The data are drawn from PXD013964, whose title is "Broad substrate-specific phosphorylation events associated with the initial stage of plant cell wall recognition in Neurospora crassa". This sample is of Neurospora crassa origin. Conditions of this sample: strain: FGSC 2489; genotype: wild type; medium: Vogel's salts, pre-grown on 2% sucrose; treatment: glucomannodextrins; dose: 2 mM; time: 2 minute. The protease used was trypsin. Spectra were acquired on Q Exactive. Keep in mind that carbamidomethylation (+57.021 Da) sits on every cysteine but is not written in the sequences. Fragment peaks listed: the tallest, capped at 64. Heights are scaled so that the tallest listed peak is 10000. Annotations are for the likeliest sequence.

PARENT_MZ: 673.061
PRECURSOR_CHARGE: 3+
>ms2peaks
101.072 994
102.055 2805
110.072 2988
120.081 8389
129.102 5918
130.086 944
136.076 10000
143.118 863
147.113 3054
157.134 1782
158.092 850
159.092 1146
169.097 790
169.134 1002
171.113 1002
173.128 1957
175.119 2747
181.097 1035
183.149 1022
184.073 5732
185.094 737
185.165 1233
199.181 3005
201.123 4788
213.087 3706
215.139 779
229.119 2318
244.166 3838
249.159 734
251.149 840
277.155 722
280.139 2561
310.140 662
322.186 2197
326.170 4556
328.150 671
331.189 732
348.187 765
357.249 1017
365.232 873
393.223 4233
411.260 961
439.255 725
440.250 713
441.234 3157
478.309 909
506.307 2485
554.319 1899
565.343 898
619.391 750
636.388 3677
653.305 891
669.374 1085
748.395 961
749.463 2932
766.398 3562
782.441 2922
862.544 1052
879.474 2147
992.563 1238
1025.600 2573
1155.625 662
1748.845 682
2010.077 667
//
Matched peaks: 147.11 = y1; 244.17 = y2; 357.25 = y3; 565.34 = y5; 636.39 = y6; 749.46 = y7; 862.54 = y8; 1025.60 = y9; 326.17 = b3; 439.26 = b4; 766.40 = b7; 879.47 = b8; 992.56 = b9; 1155.63 = b10; 129.10 = y1-H2O; 130.09 = y1-NH3; 748.40 = b7-H2O; 183.15 = a2; 411.26 = a4; 280.14 = int. AAH; 310.14 = int. PTE-H2O; 322.19 = int. AHL; 328.15 = int. PTE; 393.22 = int. IAAH; 441.23 = int. LPTE; 554.32 = int. PTELI; 102.06 = immonium E; 110.07 = immonium H; 136.08 = immonium Y
Proposed sequence: LPDLPTELIYLIAAHLPK
Conf.: firm, 98%
Modifications: none
Molecular formula: C97H157N21O25
Intensity explained: 55%
Cleavages seen: 12 of 17
Protein's organism: Neurospora crassa
Observed mass: 2016.161 Da